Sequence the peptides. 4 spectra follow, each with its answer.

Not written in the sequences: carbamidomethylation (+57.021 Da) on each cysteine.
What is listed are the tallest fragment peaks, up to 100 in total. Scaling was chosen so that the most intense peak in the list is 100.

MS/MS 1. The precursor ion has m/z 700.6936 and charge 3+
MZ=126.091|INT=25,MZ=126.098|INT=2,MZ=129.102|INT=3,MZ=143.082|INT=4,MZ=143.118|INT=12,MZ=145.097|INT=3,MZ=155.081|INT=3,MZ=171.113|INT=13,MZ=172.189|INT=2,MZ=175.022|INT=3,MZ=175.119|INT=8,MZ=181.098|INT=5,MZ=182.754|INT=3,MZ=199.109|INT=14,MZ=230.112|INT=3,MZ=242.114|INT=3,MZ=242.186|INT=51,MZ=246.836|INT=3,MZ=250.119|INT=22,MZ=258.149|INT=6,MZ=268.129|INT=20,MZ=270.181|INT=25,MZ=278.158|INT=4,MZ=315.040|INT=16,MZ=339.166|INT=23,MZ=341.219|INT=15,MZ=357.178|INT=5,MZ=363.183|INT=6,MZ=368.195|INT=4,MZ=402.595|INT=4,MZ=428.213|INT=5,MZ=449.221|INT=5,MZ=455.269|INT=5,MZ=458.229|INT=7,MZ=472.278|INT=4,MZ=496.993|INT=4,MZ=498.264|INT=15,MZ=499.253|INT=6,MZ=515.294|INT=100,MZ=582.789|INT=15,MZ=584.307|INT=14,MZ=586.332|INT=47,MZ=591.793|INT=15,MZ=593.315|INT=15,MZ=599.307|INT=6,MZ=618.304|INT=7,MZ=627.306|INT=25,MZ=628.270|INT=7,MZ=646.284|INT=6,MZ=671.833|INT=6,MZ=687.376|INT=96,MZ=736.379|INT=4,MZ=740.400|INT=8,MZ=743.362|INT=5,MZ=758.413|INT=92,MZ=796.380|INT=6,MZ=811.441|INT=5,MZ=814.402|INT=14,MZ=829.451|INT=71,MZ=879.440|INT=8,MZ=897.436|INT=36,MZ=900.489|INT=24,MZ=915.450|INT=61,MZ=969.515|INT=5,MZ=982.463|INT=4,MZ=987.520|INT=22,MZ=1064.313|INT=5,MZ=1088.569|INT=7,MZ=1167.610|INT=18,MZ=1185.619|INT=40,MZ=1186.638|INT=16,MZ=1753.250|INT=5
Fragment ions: [(175.12, "y1"), (515.29, "y5"), (258.15, "y5(2+)"), (586.33, "y6"), (687.38, "y7"), (758.41, "y8"), (829.45, "y9"), (900.49, "y10"), (987.52, "y11"), (1088.57, "y12"), (1185.62, "y13"), (593.32, "y13(2+)"), (171.11, "b1"), (270.18, "b2"), (341.22, "b3"), (599.31, "b7"), (743.36, "b9"), (814.40, "b10"), (915.45, "b11"), (458.23, "b11(2+)"), (671.83, "b16(2+)"), (498.26, "y5-NH3"), (740.40, "y8-H2O"), (811.44, "y9-H2O"), (969.52, "y11-H2O"), (1167.61, "y13-H2O"), (584.31, "y13-H2O(2+)"), (363.18, "b9-H2O(2+)"), (897.44, "b11-H2O"), (449.22, "b11-H2O(2+)"), (591.79, "b14-H2O(2+)"), (627.31, "b15-H2O(2+)"), (143.12, "a1"), (242.19, "a2"), (143.08, "internal AA"), (181.10, "internal TP-H2O"), (199.11, "internal TP"), (230.11, "internal GAT"), (242.11, "internal PSG"), (357.18, "internal PTSA"), (428.21, "internal PTSAA"), (499.25, "internal PTSAAA")]
Assignment: (ac)-KVAGGGSSGATPTSAAATAPSGVR, confident, 99%

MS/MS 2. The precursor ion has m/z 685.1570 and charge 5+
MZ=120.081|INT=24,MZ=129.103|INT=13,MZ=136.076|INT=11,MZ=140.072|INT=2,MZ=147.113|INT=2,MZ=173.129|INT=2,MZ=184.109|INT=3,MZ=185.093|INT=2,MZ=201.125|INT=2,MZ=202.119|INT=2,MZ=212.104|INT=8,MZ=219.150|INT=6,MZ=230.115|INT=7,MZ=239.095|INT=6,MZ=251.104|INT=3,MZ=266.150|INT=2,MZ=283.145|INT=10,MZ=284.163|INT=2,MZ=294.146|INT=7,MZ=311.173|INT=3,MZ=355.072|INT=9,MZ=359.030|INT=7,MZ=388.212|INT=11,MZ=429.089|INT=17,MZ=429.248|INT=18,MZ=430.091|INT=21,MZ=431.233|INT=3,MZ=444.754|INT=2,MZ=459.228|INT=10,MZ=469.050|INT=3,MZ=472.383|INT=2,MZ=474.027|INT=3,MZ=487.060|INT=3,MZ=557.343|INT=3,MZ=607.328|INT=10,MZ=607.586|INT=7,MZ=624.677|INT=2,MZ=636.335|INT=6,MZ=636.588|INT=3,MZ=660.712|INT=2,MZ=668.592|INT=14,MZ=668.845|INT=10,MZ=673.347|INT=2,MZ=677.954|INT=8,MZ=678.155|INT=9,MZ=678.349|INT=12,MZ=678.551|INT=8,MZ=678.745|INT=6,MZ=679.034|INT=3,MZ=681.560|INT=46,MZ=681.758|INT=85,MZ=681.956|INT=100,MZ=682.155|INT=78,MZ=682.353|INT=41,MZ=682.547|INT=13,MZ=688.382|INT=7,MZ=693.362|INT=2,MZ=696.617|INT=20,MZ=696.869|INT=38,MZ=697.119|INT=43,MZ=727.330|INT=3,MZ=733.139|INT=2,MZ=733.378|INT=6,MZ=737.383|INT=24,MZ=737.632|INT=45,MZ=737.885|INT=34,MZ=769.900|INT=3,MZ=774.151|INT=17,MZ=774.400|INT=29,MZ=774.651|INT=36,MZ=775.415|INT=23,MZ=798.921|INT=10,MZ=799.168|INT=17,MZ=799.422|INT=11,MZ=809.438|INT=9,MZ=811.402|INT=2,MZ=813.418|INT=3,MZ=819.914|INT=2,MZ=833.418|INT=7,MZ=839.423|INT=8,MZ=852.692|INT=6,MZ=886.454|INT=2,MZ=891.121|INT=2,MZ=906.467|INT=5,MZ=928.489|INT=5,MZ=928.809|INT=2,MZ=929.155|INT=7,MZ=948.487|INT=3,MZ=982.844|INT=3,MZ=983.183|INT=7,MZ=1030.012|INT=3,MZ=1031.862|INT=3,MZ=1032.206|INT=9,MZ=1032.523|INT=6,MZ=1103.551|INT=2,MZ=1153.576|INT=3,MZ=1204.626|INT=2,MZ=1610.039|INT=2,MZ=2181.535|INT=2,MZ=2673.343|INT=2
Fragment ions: [(147.11, "y1"), (429.25, "y4"), (557.34, "y5"), (688.38, "y6"), (775.42, "y7"), (388.21, "y7(2+)"), (444.75, "y8(2+)"), (809.44, "y21(3+)"), (928.49, "y24(3+)"), (982.84, "y25(3+)"), (1031.86, "y26(3+)"), (230.12, "b2"), (129.10, "y1-H2O"), (201.13, "y2-NH3"), (212.10, "b2-H2O"), (311.17, "b3-H2O"), (459.23, "b4-NH3"), (202.12, "a2"), (681.56, "precursor-H2O(5+)"), (681.76, "precursor-NH3(5+)"), (120.08, "imm. F"), (136.08, "imm. Y"), (681.96, "precursor-NH3(5+) isotope"), (682.16, "precursor-NH3(5+) 2nd isotope"), (682.35, "precursor-NH3(5+) 3rd isotope"), (983.18, "y25(3+) isotope")]
Assignment: QTVFYLEDYLTVRRGEEIYGTISMKPNAK, fairly confident, 90%

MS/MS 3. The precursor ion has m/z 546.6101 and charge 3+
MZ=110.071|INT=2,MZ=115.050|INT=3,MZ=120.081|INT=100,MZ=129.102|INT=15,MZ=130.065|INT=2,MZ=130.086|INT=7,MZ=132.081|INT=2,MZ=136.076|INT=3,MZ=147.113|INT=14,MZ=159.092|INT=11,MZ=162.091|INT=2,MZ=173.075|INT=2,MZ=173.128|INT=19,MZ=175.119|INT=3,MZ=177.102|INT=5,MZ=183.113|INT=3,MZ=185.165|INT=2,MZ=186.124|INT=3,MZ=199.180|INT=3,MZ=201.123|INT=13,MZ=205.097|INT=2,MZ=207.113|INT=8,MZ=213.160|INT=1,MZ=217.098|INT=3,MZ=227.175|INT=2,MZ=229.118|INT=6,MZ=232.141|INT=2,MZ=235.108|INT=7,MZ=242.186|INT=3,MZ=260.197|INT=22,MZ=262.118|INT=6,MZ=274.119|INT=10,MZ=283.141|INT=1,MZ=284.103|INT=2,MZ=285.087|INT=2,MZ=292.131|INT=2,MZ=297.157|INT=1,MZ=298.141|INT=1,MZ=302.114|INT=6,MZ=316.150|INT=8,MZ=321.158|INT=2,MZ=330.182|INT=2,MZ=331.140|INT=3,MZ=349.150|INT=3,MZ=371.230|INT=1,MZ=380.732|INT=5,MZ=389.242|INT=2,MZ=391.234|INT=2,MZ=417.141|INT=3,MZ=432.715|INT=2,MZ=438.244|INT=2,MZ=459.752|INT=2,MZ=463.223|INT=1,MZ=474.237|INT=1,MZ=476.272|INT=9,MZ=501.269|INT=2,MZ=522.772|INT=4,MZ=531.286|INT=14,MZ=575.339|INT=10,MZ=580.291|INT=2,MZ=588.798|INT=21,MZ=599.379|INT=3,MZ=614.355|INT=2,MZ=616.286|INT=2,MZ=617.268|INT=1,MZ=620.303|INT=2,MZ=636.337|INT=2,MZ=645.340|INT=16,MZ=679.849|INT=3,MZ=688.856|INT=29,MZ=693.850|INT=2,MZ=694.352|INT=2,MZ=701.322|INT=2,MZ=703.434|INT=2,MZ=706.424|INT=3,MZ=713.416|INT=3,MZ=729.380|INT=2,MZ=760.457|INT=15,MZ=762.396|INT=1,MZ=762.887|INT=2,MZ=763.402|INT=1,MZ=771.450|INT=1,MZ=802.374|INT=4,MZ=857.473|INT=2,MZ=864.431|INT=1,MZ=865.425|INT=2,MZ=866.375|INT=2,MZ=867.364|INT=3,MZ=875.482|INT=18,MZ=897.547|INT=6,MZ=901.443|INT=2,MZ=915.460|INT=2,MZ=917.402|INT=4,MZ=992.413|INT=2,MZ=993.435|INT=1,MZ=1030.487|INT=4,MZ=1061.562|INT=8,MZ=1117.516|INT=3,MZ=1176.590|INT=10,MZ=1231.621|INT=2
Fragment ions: [(147.11, "y1"), (260.20, "y2"), (389.24, "y3"), (476.27, "y4"), (575.34, "y5"), (703.43, "y6"), (760.46, "y7"), (380.73, "y7(2+)"), (875.48, "y8"), (438.24, "y8(2+)"), (1061.56, "y9"), (531.29, "y9(2+)"), (1176.59, "y10"), (588.80, "y10(2+)"), (645.34, "y11(2+)"), (688.86, "y12(2+)"), (762.40, "y13(2+)"), (115.05, "b2"), (262.12, "b3"), (349.15, "b4"), (129.10, "y1-H2O"), (130.09, "y1-NH3"), (242.19, "y2-H2O"), (371.23, "y3-H2O"), (857.47, "y8-H2O"), (522.77, "y9-NH3(2+)"), (636.34, "y11-H2O(2+)"), (679.85, "y12-H2O(2+)"), (331.14, "b4-H2O"), (616.29, "b12-H2O(2+)"), (321.16, "a4"), (173.13, "internal SL-CO"), (177.10, "internal GF-CO"), (183.11, "internal SL-H2O"), (186.12, "internal GK"), (201.12, "internal SL"), (205.10, "internal GF"), (207.11, "internal FS-CO"), (217.10, "internal FS-H2O"), (229.12, "internal LD"), (235.11, "internal FS"), (274.12, "internal DW-CO"), (292.13, "internal GFS"), (298.14, "internal SLD-H2O"), (302.11, "internal DW"), (316.15, "internal SLD"), (417.14, "internal DWD"), (120.08, "imm. F"), (159.09, "imm. W")]
Assignment: GGFSLDWDGKVSEIK, confident, 99%

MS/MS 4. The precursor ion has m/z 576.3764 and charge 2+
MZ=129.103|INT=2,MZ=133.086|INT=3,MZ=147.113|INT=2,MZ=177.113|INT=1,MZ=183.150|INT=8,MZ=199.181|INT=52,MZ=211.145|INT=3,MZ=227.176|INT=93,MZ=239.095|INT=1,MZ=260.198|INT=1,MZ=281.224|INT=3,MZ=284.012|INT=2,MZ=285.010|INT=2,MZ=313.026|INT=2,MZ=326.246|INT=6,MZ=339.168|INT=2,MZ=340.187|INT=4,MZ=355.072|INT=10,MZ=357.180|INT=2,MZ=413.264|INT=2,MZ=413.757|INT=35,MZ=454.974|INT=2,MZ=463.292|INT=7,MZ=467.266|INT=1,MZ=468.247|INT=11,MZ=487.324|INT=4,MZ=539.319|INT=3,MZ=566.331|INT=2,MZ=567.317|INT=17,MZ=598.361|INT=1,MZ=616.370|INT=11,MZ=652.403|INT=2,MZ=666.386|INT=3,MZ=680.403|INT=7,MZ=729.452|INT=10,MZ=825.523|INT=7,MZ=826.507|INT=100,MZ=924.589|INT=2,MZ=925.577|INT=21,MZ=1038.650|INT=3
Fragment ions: [(147.11, "y1"), (260.20, "y2"), (487.32, "y4"), (616.37, "y5"), (729.45, "y6"), (826.51, "y7"), (413.76, "y7(2+)"), (925.58, "y8"), (463.29, "y8(2+)"), (227.18, "b2"), (326.25, "b3"), (129.10, "y1-H2O"), (199.18, "a2"), (183.15, "internal PI-CO"), (211.15, "internal PI"), (340.19, "internal PIQ(deam)"), (357.18, "internal Q(deam)QV"), (468.25, "internal PIQ(deam)Q"), (567.32, "internal PIQ(deam)QV"), (680.40, "internal PIQ(deam)QVL")]
Assignment: ILVPIQ(deam)QVLK, fairly confident, 95%

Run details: The biological source of the sample is Homo sapiens. enzyme=trypsin. Spectra were acquired by HCD fragmentation.